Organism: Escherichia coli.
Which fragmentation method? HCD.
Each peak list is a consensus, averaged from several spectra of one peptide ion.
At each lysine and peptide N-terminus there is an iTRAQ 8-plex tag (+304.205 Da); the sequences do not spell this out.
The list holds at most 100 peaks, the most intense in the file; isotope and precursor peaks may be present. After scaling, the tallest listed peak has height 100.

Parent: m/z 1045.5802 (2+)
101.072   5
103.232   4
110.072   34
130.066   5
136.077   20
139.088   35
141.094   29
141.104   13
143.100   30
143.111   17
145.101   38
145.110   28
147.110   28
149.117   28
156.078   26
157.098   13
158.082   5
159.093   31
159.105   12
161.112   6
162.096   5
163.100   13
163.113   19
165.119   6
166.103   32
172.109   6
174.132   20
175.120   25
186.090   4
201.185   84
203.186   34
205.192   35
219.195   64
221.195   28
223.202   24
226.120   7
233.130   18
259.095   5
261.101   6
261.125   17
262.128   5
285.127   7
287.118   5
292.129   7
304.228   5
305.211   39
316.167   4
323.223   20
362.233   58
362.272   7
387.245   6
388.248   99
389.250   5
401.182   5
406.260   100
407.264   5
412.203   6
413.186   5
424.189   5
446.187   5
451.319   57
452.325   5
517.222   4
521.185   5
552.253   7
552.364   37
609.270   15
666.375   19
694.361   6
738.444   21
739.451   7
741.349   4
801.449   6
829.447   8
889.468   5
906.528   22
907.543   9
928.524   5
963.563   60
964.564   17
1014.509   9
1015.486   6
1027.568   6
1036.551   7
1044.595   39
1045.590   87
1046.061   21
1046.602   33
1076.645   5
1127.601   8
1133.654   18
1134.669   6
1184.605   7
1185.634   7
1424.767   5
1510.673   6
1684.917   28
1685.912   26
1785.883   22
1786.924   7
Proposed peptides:
#1 TPYYQGIGPAWTK | secure
Share of listed intensity explained: 37%
Annotated peaks:
101.072 Q immonium
136.077 Y immonium
159.093 W immonium
226.120 int(GPA)
305.211 whole tag
406.260 b(1)
407.264 b(1) M+1
412.203 int(GPAW)
424.189 int(PYY)
451.319 y(1)
452.325 y(1) M+1
552.364 y(2)
609.270 int(PYYQG)
666.375 b(3)
738.444 y(3)
739.451 y(3) M+1
801.449 a(4)
829.447 b(4)
906.528 y(5)
907.543 y(5) M+1
963.563 y(6)
964.564 y(6) M+1
1014.509 b(6)
1036.551 prec-H2O²⁺
1045.590 prec²⁺
1076.645 y(7)
1127.601 b(7)
1133.654 y(8)
1134.669 y(8) M+1
1184.605 b(8)
1424.767 y(10)
1684.917 y(12)
1685.912 y(12) M+1